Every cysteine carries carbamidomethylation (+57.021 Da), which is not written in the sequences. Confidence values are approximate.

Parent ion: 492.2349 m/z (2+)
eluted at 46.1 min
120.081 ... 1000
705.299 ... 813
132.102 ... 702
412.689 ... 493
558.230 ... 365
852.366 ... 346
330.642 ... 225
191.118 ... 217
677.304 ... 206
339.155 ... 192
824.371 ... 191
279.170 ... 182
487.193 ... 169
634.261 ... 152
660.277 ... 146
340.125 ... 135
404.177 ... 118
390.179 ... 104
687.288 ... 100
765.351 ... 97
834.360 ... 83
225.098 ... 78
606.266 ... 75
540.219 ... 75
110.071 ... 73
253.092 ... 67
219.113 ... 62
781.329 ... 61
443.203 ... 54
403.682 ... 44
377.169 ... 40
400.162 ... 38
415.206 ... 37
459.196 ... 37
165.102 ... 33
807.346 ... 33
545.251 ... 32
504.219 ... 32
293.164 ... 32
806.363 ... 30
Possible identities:
1. AFSHDFFL, near certain, 99%
Modified residues: none; Molecular formula: C49H62N10O12; Monoisotopic mass: 982.4549 Da; Share of listed intensity explained: 73%; Bonds covered: 5 of 7; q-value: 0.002; Neutral mass: 982.455 Da; Cleavage: one end was not made by the enzyme; Order not shown by the fragments: A1-F2, S3-H4
Marked peaks: 110.071 -> Imm-H, 120.081 -> Imm-F, 132.102 -> y1, 191.118 -> a2, 219.113 -> b2, 225.098 -> int SH, 253.092 -> int HD, 279.170 -> y2, 340.125 -> int SHD, 400.162 -> int HDF, 415.206 -> a4, 443.203 -> b4, 487.193 -> int FSHD, 540.219 -> b5-H2O, 558.230 -> b5, 677.304 -> a6, 687.288 -> b6-H2O, 705.299 -> b6, 765.351 -> y6, 824.371 -> a7, 834.360 -> b7-H2O, 852.366 -> b7

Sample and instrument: Fragmentation was carried out by HCD, with Orbitrap Fusion ETD as the instrument. Source: synthetic peptides.